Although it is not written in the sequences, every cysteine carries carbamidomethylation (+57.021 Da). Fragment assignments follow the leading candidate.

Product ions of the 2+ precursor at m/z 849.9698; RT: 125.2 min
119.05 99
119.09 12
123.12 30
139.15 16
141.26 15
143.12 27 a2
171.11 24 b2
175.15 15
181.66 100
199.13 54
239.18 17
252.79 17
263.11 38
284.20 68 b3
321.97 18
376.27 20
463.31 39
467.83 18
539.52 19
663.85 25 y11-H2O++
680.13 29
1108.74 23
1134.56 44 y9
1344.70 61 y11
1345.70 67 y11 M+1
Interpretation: GLLAPLTFICVFGYK
Conf.: strong, 90%
Theoretical neutral mass: 1697.9215 Da; Matched intensity: 35%; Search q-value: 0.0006; Neutral mass: 1697.925 Da

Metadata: The sample was obtained from Mycobacterium tuberculosis H37Rv. For digestion, trypsin was used. MS used: Orbitrap Eclipse.